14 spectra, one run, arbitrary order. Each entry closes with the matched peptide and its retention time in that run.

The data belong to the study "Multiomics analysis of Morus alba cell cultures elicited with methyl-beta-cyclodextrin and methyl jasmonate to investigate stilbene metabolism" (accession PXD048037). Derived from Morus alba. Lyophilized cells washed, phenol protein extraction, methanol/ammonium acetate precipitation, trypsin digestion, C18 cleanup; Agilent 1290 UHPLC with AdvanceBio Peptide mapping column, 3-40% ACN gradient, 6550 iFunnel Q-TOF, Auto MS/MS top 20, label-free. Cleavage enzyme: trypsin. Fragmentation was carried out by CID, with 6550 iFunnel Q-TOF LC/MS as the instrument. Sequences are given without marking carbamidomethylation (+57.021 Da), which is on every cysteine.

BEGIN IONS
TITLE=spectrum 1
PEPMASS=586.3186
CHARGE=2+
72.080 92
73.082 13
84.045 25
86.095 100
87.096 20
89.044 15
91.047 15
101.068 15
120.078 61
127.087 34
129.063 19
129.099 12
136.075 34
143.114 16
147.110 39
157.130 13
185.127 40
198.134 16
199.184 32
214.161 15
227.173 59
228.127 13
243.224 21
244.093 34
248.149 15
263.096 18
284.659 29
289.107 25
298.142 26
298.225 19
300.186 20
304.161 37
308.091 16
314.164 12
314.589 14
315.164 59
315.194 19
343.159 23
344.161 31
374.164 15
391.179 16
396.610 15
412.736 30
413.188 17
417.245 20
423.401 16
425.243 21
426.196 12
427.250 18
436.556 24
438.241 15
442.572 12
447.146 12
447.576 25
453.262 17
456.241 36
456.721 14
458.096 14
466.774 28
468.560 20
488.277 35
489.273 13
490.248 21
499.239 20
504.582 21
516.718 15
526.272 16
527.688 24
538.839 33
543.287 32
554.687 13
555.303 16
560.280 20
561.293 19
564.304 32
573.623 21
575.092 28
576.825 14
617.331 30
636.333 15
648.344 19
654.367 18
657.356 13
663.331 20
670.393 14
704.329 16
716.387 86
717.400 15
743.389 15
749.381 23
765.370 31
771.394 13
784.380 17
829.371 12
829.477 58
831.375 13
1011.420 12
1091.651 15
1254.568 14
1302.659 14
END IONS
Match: GADVLVEALER, probability 0.99
Peaks accounted for: imm. V = 72.080, imm. E-H2O = 84.045, imm. L/I = 86.095, b3 = 244.093, y2 = 304.161, a4 = 315.164, b4 = 343.159, y3 = 417.245, b5-H2O = 438.241, b5 = 456.241, y4 = 488.277, b6 = 555.303, y5 = 617.331, y6 = 716.387, y7 = 829.477
RT (min): 71.2

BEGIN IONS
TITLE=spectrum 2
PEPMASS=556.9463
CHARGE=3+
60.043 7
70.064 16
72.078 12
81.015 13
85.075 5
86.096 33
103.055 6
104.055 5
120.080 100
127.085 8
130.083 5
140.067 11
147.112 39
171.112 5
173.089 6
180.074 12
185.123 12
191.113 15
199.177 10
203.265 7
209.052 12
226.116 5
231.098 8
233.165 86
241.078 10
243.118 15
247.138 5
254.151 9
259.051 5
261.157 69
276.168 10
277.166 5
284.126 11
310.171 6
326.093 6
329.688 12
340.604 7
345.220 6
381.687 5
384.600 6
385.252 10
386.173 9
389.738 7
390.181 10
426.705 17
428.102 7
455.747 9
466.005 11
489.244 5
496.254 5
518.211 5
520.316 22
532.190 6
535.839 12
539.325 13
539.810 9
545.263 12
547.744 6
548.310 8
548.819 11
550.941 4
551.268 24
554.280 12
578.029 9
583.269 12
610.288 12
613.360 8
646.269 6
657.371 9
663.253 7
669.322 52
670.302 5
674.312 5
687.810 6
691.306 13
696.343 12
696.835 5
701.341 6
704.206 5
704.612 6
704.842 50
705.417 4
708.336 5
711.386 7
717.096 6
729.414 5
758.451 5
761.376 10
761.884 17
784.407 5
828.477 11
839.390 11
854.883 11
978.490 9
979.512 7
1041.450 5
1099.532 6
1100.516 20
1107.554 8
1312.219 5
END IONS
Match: FLATEESYAHPIYK, probability 0.99
Peaks accounted for: imm. P = 70.064, imm. L/I = 86.096, imm. F = 120.080, y1 = 147.112, TE internal = 231.098, a2 = 233.165, b2 = 261.157, y2 = 310.171, y4 = 520.316, y9-H2O(2+) = 545.263, precursor-H2O(3+) = 550.941, precursor-NH3(3+) = 551.268, y9(2+) = 554.280, y10-NH3(2+) = 610.288, y5 = 657.371, y11(2+) = 669.322, y12(2+) = 704.842, y6-NH3 = 711.386, y13(2+) = 761.376, y13(2+) iso1 = 761.884, y8 = 978.490, y9 = 1107.554
RT (min): 51.0

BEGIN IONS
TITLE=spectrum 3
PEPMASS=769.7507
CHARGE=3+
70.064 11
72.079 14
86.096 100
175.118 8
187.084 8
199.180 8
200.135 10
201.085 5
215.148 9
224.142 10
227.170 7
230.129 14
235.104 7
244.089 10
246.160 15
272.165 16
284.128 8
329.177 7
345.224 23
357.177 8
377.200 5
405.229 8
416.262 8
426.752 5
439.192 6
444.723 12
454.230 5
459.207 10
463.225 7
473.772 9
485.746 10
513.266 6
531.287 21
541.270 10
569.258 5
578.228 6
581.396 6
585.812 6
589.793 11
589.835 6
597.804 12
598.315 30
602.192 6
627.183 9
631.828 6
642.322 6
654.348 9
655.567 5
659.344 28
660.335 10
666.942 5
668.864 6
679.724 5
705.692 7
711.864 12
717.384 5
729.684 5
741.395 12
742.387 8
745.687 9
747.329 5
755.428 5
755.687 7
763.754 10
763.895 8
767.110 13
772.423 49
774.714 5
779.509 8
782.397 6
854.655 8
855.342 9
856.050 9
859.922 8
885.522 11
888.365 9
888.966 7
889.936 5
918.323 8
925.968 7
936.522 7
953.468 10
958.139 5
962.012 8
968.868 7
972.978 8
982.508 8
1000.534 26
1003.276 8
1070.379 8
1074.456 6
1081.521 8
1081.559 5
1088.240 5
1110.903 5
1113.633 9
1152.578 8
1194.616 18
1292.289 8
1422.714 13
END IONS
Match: LIEHFTPDQLLDILQDAVAR, probability 0.99
Peaks accounted for: imm. P = 70.064, imm. V = 72.079, imm. L/I = 86.096, y1 = 175.118, a2 = 199.180, y2 = 246.160, y3 = 345.224, DQL internal = 357.177, y4 = 416.262, PDQL internal = 454.230, y5 = 531.287, b9(2+) = 541.270, b10(2+) = 597.804, y6-NH3 = 642.322, b11(2+) = 654.348, y6 = 659.344, b12(2+) = 711.864, b6 = 741.395, precursor-H2O(3+) = 763.754, y7 = 772.423, y8 = 885.522, b15(2+) = 888.966, b8 = 953.468, y9 = 1000.534, b9 = 1081.521, y10 = 1113.633, b10 = 1194.616, b12 = 1422.714
RT (min): 121.7

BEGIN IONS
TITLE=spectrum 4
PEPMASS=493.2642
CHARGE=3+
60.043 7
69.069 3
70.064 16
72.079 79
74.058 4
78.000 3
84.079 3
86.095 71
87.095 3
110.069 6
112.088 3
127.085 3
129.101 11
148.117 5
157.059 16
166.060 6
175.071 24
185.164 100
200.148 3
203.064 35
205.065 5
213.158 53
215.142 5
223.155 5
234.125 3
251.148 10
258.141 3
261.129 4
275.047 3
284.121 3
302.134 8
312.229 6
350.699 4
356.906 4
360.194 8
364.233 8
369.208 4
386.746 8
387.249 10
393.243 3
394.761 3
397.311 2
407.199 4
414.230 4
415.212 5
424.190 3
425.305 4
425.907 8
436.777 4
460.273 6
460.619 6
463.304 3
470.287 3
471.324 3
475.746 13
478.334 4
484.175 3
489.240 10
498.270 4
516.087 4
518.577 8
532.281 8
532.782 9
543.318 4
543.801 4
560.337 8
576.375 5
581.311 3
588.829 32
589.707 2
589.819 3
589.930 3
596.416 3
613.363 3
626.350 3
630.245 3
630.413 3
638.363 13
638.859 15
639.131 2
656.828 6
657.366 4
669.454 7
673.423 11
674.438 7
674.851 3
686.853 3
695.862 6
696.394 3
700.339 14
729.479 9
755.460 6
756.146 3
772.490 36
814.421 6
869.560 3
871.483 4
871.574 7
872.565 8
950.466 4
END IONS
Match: SDVLIHLPNEGQR, probability 0.99
Peaks accounted for: a1 = 60.043, imm. P = 70.064, imm. V = 72.079, imm. L/I = 86.095, imm. H = 110.069, a2 = 175.071, b2 = 203.064, b3-H2O = 284.121, b3 = 302.134, y3 = 360.194, LIH internal = 364.233, b4 = 415.212, y11(3+) = 425.907, y8(2+) = 475.746, y4 = 489.240, y9(2+) = 532.281, y9(2+) iso1 = 532.782, y10(2+) = 588.829, y11(2+) = 638.363, y11(2+) iso1 = 638.859, y12-H2O(2+) = 686.853, y12(2+) = 695.862, y6 = 700.339, y8 = 950.466
RT (min): 54.4

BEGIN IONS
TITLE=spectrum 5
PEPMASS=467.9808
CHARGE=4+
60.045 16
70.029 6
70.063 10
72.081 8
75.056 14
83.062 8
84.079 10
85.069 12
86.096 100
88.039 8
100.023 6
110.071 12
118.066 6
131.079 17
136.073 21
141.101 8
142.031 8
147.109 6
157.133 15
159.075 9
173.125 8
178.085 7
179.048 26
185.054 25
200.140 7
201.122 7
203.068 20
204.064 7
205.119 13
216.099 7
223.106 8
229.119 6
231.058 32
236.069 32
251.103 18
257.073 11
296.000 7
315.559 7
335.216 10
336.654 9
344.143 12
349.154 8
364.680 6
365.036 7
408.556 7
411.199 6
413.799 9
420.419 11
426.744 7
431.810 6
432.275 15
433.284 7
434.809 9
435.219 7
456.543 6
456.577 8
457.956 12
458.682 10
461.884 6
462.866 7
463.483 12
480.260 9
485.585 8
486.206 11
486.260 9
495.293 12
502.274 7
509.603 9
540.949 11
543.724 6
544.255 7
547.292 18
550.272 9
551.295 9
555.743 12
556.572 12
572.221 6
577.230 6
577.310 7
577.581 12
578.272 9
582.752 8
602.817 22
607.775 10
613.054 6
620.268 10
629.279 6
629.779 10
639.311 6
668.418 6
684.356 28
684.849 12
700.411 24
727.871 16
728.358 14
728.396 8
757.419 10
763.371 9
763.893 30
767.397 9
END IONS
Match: DDLASYSQHPSHVSVVK, probability 0.90
Peaks accounted for: imm. S = 60.045, imm. P = 70.063, imm. V = 72.081, imm. L/I = 86.096, a1 = 88.039, imm. H = 110.071, imm. Y = 136.073, y1 = 147.109, y3(2+) = 173.125, a2 = 203.068, b2 = 231.058, b3 = 344.143, SHVS internal = 411.199, y8(2+) = 426.744, y4 = 432.275, LASY internal = 435.219, y12(3+) = 456.577, precursor-H2O(4+) = 463.483, y13(3+) = 485.585, y11(2+) = 602.817, y6 = 668.418, y12(2+) = 684.356, y13(2+) = 727.871
RT (min): 38.7

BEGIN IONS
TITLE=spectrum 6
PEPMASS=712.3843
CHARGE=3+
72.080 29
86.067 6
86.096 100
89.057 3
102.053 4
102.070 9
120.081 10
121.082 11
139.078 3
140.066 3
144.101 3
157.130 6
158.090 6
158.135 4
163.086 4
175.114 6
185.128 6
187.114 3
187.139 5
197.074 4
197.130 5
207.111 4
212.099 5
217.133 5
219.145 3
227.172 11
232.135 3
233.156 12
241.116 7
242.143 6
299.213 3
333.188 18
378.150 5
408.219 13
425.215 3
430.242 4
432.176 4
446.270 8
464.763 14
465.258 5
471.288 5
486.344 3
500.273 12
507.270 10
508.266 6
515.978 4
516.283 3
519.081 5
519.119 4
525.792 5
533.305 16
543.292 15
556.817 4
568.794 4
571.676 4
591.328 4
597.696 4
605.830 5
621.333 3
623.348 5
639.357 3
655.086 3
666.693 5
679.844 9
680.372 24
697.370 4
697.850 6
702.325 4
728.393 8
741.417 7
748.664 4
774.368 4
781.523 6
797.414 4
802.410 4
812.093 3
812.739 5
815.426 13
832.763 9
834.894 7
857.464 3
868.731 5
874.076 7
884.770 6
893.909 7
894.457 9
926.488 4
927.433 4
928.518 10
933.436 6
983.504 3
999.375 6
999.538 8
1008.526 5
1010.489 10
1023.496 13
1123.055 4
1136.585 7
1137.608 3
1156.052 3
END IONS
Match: QTDLPFLLAIEDVFSITGR, probability 0.98
Peaks accounted for: imm. V = 72.080, imm. L/I = 86.096, imm. F = 120.081, y1-NH3 = 158.090, b2-H2O = 212.099, y3 = 333.188, y4 = 446.270, y5-NH3 = 516.283, y5 = 533.305, y10(2+) = 568.794, y6 = 680.372, b7-H2O = 797.414, b7 = 815.426, y8 = 894.457, b8 = 928.518, b9 = 999.538, y9 = 1023.496, y10 = 1136.585
RT (min): 143.3

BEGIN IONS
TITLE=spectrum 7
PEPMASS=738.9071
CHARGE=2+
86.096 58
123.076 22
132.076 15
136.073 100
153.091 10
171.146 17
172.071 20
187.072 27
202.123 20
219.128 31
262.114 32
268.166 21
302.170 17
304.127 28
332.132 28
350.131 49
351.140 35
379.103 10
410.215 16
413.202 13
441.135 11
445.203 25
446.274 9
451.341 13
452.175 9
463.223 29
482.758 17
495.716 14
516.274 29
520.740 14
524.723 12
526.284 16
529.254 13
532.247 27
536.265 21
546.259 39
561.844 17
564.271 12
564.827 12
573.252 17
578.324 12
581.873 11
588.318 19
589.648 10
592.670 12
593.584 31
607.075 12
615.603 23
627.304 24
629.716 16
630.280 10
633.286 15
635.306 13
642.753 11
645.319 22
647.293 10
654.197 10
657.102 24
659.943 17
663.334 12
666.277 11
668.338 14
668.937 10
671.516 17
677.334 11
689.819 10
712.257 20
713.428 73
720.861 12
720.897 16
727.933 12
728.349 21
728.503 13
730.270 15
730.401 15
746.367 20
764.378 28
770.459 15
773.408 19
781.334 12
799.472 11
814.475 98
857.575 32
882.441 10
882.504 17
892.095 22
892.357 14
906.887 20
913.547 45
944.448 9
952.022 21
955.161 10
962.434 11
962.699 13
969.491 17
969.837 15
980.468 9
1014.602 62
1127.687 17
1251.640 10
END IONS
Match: EGYITVTPLGAISR, probability 0.99
Peaks accounted for: imm. L/I = 86.096, b2 = 187.072, PLG internal = 268.166, TVT internal = 302.170, b3 = 350.131, b4-H2O = 445.203, y4 = 446.274, b4 = 463.223, b5-H2O = 546.259, b5 = 564.271, b6-H2O = 645.319, b6 = 663.334, y7 = 713.428, precursor-NH3(2+) = 730.401, b7-H2O = 746.367, b7 = 764.378, y8 = 814.475, y9 = 913.547, y10 = 1014.602, y11 = 1127.687
RT (min): 75.0

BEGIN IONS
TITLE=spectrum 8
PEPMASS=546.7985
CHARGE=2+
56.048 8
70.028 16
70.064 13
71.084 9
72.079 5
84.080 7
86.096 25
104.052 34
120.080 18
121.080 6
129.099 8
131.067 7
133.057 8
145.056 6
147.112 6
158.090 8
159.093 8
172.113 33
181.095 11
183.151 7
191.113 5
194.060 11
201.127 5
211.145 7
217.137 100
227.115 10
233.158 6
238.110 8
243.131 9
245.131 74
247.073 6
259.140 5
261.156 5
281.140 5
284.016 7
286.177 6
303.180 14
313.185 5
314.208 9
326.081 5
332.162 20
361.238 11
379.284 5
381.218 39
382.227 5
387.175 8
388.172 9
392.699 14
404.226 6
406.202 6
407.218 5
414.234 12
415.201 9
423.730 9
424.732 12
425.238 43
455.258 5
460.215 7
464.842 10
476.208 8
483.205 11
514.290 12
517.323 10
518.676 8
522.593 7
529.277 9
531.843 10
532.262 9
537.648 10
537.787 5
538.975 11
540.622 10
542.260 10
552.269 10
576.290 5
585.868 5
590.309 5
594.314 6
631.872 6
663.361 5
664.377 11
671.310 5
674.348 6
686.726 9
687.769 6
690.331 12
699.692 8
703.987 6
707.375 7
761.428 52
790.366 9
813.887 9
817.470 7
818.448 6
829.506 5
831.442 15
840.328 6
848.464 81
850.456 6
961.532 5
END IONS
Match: MISPFLTQR, probability 0.99
Peaks accounted for: imm. P = 70.064, imm. L/I = 86.096, imm. M = 104.052, imm. F = 120.080, y1-NH3 = 158.090, a2 = 217.137, b2 = 245.131, y2 = 303.180, b3 = 332.162, y6(2+) = 381.218, y3 = 404.226, y7(2+) = 424.732, precursor-H2O(2+) = 537.787, b5 = 576.290, y5 = 664.377, y6 = 761.428, y7-NH3 = 831.442, y7 = 848.464, y8 = 961.532
RT (min): 61.4

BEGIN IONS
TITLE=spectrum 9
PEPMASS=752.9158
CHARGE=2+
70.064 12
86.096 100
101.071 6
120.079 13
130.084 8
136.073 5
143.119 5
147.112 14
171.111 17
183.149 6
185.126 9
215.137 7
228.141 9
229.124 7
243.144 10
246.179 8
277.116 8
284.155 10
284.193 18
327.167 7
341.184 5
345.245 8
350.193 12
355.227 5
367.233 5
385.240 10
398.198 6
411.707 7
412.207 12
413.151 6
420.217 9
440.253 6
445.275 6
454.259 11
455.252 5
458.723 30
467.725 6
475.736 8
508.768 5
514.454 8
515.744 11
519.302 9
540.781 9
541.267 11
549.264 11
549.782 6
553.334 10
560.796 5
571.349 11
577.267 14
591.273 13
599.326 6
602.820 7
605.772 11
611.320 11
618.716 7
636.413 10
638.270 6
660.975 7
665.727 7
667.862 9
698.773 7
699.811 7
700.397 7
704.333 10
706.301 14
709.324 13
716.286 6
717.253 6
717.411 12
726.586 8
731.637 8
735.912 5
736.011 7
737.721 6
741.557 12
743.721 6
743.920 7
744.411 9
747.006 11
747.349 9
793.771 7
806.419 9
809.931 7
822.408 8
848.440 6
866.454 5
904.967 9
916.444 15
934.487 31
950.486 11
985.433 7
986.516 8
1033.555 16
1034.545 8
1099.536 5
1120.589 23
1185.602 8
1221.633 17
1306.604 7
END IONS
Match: GLITSVQDTASSVVK, probability 0.99
Peaks accounted for: imm. L/I = 86.096, imm. Q = 101.071, y1-NH3 = 130.084, a2 = 143.119, y1 = 147.112, b2 = 171.111, y2 = 246.179, b3 = 284.193, y3 = 345.245, b4-H2O = 367.233, b4 = 385.240, b5-H2O = 454.259, y10-NH3(2+) = 508.768, b6-H2O = 553.334, y11(2+) = 560.796, b6 = 571.349, y12(2+) = 611.320, y13(2+) = 667.862, precursor-H2O(2+) = 743.920, precursor-NH3(2+) = 744.411, y8 = 806.419, y9 = 934.487, b10 = 986.516, y10 = 1033.555, y11 = 1120.589, y12 = 1221.633
Apparently also in the isolation window: AHAESVNLQFENPLDEDTAR (3+), giving y5 = 591.273, y6 = 706.301, b7 = 709.324, b8 = 822.408
RT (min): 67.6

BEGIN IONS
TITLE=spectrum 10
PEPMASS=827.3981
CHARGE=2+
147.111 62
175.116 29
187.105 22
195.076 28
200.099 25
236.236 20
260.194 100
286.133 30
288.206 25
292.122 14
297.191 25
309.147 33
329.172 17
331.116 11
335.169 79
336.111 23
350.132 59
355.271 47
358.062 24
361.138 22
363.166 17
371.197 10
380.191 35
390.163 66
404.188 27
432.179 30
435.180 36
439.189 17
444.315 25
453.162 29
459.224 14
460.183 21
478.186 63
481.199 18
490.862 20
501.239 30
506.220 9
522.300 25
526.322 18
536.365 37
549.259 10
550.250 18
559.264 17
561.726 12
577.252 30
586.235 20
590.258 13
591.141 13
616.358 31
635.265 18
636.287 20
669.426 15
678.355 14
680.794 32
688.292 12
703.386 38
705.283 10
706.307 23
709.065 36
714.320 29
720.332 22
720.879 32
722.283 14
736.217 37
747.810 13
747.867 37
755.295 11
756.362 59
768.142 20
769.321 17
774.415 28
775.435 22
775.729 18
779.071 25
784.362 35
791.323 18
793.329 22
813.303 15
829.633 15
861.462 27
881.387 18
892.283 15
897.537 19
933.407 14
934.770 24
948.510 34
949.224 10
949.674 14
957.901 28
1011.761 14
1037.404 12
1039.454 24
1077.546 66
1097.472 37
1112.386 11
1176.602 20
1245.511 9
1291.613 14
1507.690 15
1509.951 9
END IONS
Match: AAGYDVESSASGDAILK, probability 0.99
Peaks accounted for: y1 = 147.111, b3 = 200.099, y2 = 260.194, a4 = 335.169, b4 = 363.166, y4 = 444.315, b5-H2O = 460.183, b5 = 478.186, a6 = 549.259, b6 = 577.252, y6 = 616.358, b7-H2O = 688.292, y7 = 703.386, b7 = 706.307, y15(2+) = 756.362, y8 = 774.415, b8 = 793.329, y9 = 861.462, b10-H2O = 933.407, y10 = 948.510, y11 = 1077.546, y12 = 1176.602, y13 = 1291.613, b16 = 1507.690
RT (min): 50.5

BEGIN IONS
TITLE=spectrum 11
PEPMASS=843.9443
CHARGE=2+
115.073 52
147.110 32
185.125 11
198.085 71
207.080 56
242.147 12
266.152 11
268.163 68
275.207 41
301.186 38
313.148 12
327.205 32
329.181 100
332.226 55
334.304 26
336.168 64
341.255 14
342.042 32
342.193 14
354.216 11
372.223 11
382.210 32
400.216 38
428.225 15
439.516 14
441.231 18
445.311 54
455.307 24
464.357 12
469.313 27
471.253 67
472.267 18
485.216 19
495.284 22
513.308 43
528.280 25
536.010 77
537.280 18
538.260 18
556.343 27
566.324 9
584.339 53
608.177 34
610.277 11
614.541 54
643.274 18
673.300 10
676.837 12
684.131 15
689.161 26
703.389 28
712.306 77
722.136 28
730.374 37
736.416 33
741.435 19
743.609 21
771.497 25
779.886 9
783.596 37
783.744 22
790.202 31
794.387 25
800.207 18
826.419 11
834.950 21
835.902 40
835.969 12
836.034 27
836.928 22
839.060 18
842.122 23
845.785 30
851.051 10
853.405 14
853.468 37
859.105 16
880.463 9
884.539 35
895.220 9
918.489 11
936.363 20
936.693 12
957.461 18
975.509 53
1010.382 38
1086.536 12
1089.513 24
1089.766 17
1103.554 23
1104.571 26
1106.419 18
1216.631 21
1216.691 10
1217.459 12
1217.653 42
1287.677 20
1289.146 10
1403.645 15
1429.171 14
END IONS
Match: GSALAALQGTNEEIGKK, probability 0.90
Peaks accounted for: y1 = 147.110, b3-H2O = 198.085, y2 = 275.207, a4 = 301.186, b4 = 329.181, y3 = 332.226, a5 = 372.223, b5-H2O = 382.210, b5 = 400.216, y4 = 445.311, b6 = 471.253, y5-H2O = 556.343, b7-H2O = 566.324, b7 = 584.339, y6 = 703.389, y14(2+) = 736.416, precursor-H2O(2+) = 834.950, y8 = 918.489, y9 = 975.509, y10-NH3 = 1086.536, y10 = 1103.554, y11 = 1216.631, y12 = 1287.677
RT (min): 48.1

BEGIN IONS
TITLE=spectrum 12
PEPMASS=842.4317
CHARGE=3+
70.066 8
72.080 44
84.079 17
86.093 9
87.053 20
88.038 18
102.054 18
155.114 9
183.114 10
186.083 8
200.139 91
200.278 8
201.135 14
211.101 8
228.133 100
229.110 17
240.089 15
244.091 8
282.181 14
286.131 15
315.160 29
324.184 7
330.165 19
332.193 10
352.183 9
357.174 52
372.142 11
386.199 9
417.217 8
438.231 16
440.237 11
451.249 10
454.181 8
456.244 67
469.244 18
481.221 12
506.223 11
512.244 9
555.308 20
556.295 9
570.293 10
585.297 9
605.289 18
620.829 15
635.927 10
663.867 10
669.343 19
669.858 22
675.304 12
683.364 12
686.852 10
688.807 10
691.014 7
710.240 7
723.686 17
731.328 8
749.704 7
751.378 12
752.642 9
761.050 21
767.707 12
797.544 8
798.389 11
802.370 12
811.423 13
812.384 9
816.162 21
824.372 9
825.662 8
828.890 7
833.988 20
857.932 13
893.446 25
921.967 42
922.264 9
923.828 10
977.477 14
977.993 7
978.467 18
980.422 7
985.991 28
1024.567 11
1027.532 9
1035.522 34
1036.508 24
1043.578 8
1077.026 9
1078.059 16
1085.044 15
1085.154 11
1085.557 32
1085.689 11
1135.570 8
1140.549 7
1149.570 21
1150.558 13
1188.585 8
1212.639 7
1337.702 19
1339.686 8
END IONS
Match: NIEVVQGADVYPASQQMLIHQGK, probability 0.99
Peaks accounted for: imm. P = 70.066, imm. V = 72.080, imm. K-NH3 = 84.079, imm. L/I = 86.093, a1 = 87.053, imm. D = 88.038, imm. E = 102.054, a2 = 200.139, b2 = 228.133, GAD internal = 244.091, y3-NH3 = 315.160, y3 = 332.193, b3 = 357.174, b4-H2O = 438.231, b4 = 456.244, y4 = 469.244, PASQQ internal = 512.244, b5 = 555.308, y10(2+) = 585.297, y11(2+) = 620.829, y12(2+) = 669.343, b6 = 683.364, b8 = 811.423, y15(2+) = 857.932, y16(2+) = 893.446, y17(2+) = 921.967, y18-NH3(2+) = 977.477, y18(2+) = 985.991, y19(2+) = 1035.522, y20(2+) = 1085.044, y21-H2O(2+) = 1140.549, y21(2+) = 1149.570, b11 = 1188.585, y12 = 1337.702
RT (min): 68.2

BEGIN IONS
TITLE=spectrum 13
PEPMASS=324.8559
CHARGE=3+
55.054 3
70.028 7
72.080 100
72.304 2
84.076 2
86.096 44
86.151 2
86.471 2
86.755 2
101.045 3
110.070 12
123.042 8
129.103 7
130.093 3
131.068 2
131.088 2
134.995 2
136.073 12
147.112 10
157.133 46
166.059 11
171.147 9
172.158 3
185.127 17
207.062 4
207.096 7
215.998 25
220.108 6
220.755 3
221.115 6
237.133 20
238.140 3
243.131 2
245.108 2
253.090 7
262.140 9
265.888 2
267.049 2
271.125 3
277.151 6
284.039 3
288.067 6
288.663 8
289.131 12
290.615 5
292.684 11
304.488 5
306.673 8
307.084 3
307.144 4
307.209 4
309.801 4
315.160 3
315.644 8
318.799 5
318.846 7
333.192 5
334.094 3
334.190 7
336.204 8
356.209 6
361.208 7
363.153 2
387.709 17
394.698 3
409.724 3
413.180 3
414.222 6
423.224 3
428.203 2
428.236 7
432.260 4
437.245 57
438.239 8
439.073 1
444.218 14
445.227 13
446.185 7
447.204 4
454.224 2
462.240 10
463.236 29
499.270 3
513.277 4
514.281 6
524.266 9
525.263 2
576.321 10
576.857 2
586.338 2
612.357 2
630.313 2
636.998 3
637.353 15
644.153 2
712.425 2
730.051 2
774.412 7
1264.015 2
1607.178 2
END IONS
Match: VVHIYVDK, probability 0.99
Peaks accounted for: imm. V = 72.080, imm. L/I = 86.096, imm. H = 110.070, y1-H2O = 129.103, imm. Y = 136.073, y1 = 147.112, a2 = 171.147, VH internal = 237.133, y2 = 262.140, b5(2+) = 306.673, precursor-H2O(3+) = 318.846, b3 = 336.204, b6(2+) = 356.209, y3 = 361.208, y6(2+) = 387.709, y7-H2O(2+) = 428.236, y7(2+) = 437.245, VHIY internal = 513.277, y4 = 524.266, b5 = 612.357, y5 = 637.353, y6 = 774.412
RT (min): 29.6

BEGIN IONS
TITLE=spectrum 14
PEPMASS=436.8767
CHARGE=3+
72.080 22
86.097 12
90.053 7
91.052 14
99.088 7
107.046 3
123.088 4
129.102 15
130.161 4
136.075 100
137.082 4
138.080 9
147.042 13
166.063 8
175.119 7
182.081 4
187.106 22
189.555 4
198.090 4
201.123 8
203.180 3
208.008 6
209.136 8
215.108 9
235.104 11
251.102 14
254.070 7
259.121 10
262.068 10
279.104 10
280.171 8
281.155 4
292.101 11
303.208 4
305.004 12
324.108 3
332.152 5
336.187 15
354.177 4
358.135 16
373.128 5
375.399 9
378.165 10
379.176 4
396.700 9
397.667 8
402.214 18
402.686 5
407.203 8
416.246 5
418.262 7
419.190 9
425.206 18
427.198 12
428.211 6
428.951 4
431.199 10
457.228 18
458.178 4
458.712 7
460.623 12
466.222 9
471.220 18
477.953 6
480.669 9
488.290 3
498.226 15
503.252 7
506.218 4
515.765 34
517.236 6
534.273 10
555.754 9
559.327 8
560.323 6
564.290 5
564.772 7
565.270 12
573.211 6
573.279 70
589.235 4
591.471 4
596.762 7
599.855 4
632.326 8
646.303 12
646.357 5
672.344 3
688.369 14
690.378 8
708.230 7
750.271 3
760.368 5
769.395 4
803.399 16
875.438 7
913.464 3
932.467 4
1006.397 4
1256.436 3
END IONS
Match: YDVQDEAANKR, probability 0.99
Peaks accounted for: imm. V = 72.080, imm. Y = 136.075, y1 = 175.119, y3(2+) = 209.136, a2 = 251.102, y5(2+) = 280.171, y2 = 303.208, b3 = 378.165, precursor-NH3(3+) = 431.199, y8-H2O(2+) = 457.228, y4 = 488.290, b4 = 506.218, y9(2+) = 515.765, y5 = 559.327, y10-NH3(2+) = 564.772, y10(2+) = 573.279, y6 = 688.369, y7 = 803.399, y8-H2O = 913.464, b9 = 1006.397
RT (min): 15.7